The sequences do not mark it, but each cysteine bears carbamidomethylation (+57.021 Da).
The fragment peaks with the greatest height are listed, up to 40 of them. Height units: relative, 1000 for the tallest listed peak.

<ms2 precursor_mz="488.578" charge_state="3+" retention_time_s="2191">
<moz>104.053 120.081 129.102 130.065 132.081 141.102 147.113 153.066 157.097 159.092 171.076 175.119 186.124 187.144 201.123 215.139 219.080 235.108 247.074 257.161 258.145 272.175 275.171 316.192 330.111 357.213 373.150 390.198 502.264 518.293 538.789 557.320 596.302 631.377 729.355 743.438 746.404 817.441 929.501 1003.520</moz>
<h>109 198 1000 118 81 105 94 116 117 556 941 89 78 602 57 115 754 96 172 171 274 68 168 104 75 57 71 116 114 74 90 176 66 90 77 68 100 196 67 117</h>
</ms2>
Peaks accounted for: {"147.113": "y(1)", "275.171": "y(2)", "390.198": "y(3)", "518.293": "y(4)", "631.377": "y(5)", "316.192": "y(5)++", "746.404": "y(6)", "817.441": "y(7)", "1003.520": "y(8)", "502.264": "y(8)++", "247.074": "b(2)", "129.102": "y(1)-H2O", "257.161": "y(2)-H2O", "258.145": "y(2)-NH3", "330.111": "b(3)-H2O", "219.080": "a(2)", "187.144": "TL-CO internal", "215.139": "TL internal", "357.213": "DLK internal", "373.150": "WAD internal", "104.053": "imm. M", "159.092": "imm. W"}
Best match: DMTLWADLKDQK (99%)
Bond coverage: 9 of 11
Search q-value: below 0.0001
Protein: Exported protein (VSAL_II0821, B6ES89)
Protein positions: 371-382
Taxon: Aliivibrio salmonicida
Measured neutral mass: 1462.712 Da

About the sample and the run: The sample analysed here came from Aliivibrio salmonicida LFI1238. Protein digestion was performed with trypsin. Precursors were fragmented using HCD; instrument: Q Exactive.